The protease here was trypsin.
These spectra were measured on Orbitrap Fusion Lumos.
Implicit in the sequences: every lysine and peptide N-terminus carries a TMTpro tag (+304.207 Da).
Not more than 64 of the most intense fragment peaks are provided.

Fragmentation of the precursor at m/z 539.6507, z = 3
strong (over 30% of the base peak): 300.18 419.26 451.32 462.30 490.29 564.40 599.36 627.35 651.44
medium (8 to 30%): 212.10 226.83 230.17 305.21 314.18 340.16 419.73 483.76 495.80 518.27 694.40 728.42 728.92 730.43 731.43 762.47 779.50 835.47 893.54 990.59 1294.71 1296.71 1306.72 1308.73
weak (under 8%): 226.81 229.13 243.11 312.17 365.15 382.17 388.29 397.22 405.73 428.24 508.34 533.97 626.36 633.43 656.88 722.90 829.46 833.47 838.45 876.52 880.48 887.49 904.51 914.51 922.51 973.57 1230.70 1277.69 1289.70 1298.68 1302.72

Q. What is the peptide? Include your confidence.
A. NAHPNQSLK (secure, 99%)

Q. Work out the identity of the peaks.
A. y(1) +K 451.32; y(2) +L 564.40; y(3) +S 651.44; y(4) +Q 779.50; y(5) +N 893.54; y(6) +P 990.59; y(6)^2+ 495.80; b(1) +N 419.26; b(2) +A 490.29; b(3) +H 627.35; b(3)^2+ 314.18; b(5) +PN 838.45; b(5)^2+ 419.73; b(6)^2+ +Q 483.76; y(3)-H2O 633.43; y(4)-NH3 762.47; y(5)-NH3 876.52; y(6)-NH3 973.57; b(7)-H2O^2+ 518.27; a(2) 462.30; a(3) 599.36; precursor-NH3^3+ 533.97; internal PN 212.10; internal NQ 243.11; internal PNQ 340.16; cleaved tag 305.21

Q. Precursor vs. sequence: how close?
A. The error is +0.7 ppm relative to the theoretical m/z of 539.6503.

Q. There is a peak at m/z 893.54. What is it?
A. Identity of m/z 893.54: y(5) - the last 5 residues (NQSLK), charge 1+.

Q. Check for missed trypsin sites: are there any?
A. None.

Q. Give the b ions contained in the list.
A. b1, b2, b3, b5 and b6.